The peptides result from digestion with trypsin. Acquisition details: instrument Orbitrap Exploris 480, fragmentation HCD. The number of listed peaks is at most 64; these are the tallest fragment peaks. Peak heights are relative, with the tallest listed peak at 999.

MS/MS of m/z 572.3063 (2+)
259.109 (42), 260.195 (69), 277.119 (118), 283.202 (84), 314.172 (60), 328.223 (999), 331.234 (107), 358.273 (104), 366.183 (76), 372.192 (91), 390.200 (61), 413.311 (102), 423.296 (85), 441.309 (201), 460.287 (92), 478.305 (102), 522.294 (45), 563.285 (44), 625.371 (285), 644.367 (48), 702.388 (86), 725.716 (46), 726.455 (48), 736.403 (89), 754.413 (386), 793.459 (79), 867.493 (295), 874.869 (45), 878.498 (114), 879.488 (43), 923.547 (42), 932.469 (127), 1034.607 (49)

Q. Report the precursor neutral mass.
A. Result 1142.598 Da; calc: (m/z − 1.00728) × 2.

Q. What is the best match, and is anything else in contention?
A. EFLEFFALK - 0.99

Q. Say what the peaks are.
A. 754.41 is y6; 867.49 is y7; 625.37 is y5; 277.12 is b2; 331.23 is y3; 478.31 is y4; 372.19 is b3-H2O; 736.40 is y6-H2O; 366.18 is int FFA; 260.20 is y2; 390.20 is b3; 259.11 is b2-H2O

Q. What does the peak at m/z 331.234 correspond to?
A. At m/z 331.234 the ion is y3, which denotes the last 3 residues (ALK), charge 1+.